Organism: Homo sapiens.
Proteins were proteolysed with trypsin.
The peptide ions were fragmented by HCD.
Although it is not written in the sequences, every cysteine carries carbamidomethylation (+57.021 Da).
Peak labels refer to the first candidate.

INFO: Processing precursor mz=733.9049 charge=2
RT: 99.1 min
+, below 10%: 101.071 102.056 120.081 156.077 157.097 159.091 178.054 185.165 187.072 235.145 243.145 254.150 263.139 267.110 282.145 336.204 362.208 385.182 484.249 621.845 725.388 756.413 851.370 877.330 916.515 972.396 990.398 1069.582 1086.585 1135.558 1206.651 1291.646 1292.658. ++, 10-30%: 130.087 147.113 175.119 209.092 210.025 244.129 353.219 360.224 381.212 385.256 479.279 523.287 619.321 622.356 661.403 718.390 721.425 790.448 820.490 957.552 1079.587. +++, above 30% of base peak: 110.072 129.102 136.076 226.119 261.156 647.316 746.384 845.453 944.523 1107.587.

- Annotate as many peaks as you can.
  147.113 [y1 +K] | 261.156 [y2 +N] | 360.224 [y3 +V] | 523.287 [y4 +Y] | 622.356 [y5 +V] | 721.425 [y6 +V] | 820.490 [y7 +V] | 957.552 [y8 +H] | 479.279 [y8²⁺] | 1086.585 [y9 +E] | 621.845 [y11²⁺ +GV] | 282.145 [b3 +(-17.03)-QIG] | 381.212 [b4 +V] | 647.316 [b6 +EH] | 746.384 [b7 +V] | 845.453 [b8 +V] | 944.523 [b9 +V] | 1107.587 [b10 +Y] | 1206.651 [b11 +V] | 129.102 [y1-H2O] | 130.087 [y1-NH3] | 243.145 [y2-H2O] | 244.129 [y2-NH3] | 254.150 [a3] | 353.219 [a4] | 619.321 [a6] | 718.390 [a7] | 1079.587 [a10] | 725.388 [precursor-NH3²⁺] | 157.097 [GV internal] | 235.145 [VY-CO internal] | 263.139 [VY internal] | 267.110 [EH internal] | 336.204 [HVV internal] | 362.208 [VVY internal] | 101.071 [imm(Q)] | 102.056 [imm(E)] | 110.072 [imm(H)] | 136.076 [imm(Y)]

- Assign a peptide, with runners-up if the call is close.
  (-17.03)-QIGVEHVVVYVNK (0.99)

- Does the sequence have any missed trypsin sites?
  Zero missed sites.

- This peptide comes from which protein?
  Elongation factor Tu, mitochondrial (TUFM, P49411), residues 173 to 185.

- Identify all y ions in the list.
  y1, y2, y3, y4, y5, y6, y7, y8, y9 and y11.

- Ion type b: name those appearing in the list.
  b3, b4, b6, b7, b8, b9, b10 and b11.